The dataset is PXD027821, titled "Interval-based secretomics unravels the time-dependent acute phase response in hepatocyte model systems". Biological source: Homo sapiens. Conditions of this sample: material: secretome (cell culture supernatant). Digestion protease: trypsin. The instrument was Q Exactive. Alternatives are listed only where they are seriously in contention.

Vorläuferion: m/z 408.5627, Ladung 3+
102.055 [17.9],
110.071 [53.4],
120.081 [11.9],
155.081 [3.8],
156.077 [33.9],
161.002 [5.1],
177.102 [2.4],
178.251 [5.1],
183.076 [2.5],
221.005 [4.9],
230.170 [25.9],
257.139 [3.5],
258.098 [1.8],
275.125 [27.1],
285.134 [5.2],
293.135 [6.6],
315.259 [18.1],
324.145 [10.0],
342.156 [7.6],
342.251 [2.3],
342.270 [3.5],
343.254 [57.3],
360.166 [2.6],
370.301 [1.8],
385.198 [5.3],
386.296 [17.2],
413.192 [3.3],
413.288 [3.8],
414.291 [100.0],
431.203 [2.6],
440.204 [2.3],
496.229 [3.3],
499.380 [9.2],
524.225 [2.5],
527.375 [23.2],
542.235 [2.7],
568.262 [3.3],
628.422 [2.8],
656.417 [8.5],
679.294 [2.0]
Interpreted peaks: 156.08 y1; 293.14 y2; 440.20 y3; 568.26 y5; 343.25 b1; 414.29 b2; 527.38 b3; 656.42 b4; 275.13 y2-18; 679.29 y6-18; 315.26 a1; 386.30 a2; 499.38 a3; 628.42 a4; 257.14 int(FH-28); 285.13 int(FH); 342.16 int(GFH); 413.19 int(AGFH); 102.06 Imm-E; 110.07 Imm-H; 120.08 Imm-F; 230.17 cleaved tag
Suggested sequence: (tmt)-LAIEAGFHH [high]
Elemental formula: C54[13C]4H87N14[15N]O14 | Calculated monoisotopic mass: 1222.6661 Da | Error: +0.1 ppm | Intensity explained: 87% | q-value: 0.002 | Measured neutral mass: 1222.666 Da | Stretches of unproven order: A5-G6